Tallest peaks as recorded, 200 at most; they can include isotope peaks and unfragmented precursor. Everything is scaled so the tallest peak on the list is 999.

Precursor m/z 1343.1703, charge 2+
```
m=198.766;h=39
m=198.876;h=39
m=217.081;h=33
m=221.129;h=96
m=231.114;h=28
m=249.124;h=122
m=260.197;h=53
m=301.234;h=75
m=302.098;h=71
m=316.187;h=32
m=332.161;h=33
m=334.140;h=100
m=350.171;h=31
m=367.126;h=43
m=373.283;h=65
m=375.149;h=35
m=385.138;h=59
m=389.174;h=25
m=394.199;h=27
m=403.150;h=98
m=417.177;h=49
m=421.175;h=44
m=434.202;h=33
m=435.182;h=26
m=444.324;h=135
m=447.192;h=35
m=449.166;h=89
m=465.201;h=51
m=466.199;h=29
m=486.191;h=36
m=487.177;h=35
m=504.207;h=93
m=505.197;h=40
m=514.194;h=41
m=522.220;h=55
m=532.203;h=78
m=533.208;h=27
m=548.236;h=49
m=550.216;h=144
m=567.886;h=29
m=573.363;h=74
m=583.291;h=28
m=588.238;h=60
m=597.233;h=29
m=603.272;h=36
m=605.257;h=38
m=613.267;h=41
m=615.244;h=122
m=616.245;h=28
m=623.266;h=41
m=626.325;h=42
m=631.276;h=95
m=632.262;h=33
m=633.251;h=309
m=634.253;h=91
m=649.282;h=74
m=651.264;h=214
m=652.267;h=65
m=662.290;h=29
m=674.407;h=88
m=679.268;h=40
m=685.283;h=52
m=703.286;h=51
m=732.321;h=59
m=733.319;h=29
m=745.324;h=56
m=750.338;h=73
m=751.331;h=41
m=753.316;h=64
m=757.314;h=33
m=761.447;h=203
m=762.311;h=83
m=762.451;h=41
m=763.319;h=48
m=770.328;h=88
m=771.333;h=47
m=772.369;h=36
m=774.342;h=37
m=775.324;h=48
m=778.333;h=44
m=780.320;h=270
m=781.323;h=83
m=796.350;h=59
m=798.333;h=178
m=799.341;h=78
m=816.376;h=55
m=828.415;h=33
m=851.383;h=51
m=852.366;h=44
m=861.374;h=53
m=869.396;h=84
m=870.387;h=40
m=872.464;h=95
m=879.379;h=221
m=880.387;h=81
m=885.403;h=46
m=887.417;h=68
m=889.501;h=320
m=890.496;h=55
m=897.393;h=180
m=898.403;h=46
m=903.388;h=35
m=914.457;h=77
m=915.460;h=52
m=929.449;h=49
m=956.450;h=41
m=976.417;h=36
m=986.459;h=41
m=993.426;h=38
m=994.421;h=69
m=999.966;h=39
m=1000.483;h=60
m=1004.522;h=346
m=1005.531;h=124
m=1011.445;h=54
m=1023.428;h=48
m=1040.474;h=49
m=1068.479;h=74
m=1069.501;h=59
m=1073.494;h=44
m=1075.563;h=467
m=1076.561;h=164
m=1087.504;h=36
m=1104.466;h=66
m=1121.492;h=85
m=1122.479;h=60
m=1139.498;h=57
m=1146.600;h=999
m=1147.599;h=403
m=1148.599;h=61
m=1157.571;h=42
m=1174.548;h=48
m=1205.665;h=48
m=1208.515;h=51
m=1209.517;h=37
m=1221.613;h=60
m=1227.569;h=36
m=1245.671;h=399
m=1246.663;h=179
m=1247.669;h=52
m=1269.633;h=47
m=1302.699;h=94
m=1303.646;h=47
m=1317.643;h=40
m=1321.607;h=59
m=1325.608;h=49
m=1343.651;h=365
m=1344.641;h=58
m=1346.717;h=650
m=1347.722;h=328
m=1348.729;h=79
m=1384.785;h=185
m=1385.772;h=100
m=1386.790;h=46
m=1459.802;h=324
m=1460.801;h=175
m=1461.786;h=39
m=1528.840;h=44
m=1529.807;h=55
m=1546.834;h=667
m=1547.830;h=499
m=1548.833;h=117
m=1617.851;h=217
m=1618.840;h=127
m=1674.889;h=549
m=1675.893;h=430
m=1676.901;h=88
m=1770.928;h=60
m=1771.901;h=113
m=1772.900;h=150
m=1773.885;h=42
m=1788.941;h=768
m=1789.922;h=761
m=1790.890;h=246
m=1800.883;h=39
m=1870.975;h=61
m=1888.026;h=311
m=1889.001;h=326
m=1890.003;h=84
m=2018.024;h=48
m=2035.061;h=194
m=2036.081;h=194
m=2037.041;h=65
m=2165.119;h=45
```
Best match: TFTDGEFVNGASLTVAADQSTEALLK - 0.99
Mods: none
Monoisotopic mass: 2684.3181 Da
Precursor error: +3.0 ppm
Explained intensity: 67%
Bonds covered: 23 of 25
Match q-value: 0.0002
Annotation:
- y2, 260.20
- y3, 373.28
- y4, 444.32
- y5, 573.36
- y6, 674.41
- y7, 761.45
- y8, 889.50
- y9, 1004.52
- y10, 1075.56
- y11, 1146.60
- y12, 1245.67
- y13, 1346.72
- y14, 1459.80
- y15, 1546.83
- y16, 1617.85
- y17, 1674.89
- y18, 1788.94
- y19, 1888.03
- y20, 2035.06
- b2, 249.12
- b3, 350.17
- b4, 465.20
- b5, 522.22
- b6, 651.26
- b7, 798.33
- b8, 897.39
- b9, 1011.45
- b10, 1068.48
- b11, 1139.50
- y8-NH3, 872.46
- y15-H2O, 1528.84
- y15-NH3, 1529.81
- y18-H2O, 1770.93
- y18-NH3, 1771.90
- y19-NH3, 1870.98
- y20-NH3, 2018.02
- b2-H2O, 231.11
- b3-H2O, 332.16
- b4-H2O, 447.19
- b5-H2O, 504.21
- b6-H2O, 633.25
- b7-H2O, 780.32
- b8-H2O, 879.38
- b9-H2O, 993.43
- b9-NH3, 994.42
- b11-H2O, 1121.49
- b11-NH3, 1122.48
- b12-H2O, 1208.52
- b13-H2O, 1321.61
- a2, 221.13
- a6, 623.27
- a10, 1040.47
- int TD, 217.08
- int DGE, 302.10
- int GEF, 334.14
- int TDGE, 403.15
- int FTDG, 421.18
- int DGEF, 449.17
- b6-H2O isotope, 634.25
- b6 isotope, 652.27
- y7 isotope, 762.45
- b7-H2O isotope, 781.32
- b7 isotope, 799.34
- b8-H2O isotope, 880.39
- b8 isotope, 898.40
- y9 isotope, 1005.53
- y10 isotope, 1076.56
- y11 isotope, 1147.60
- y11 2nd isotope, 1148.60
- b12-H2O isotope, 1209.52
- y12 isotope, 1246.66
- y12 2nd isotope, 1247.67
- y13 isotope, 1347.72
- y13 2nd isotope, 1348.73
- y14 isotope, 1460.80
- y15 isotope, 1547.83
- y15 2nd isotope, 1548.83
- y17 isotope, 1675.89
- y17 2nd isotope, 1676.90
- y18-NH3 isotope, 1772.90
- y20 isotope, 2036.08

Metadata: Source species: Segatella baroniae B14. The sample: strain: B14; material: cells; medium: M2-B. The protein sample was treated with trypsin for digestion. Instrument: Q Exactive HF (fragmentation by HCD).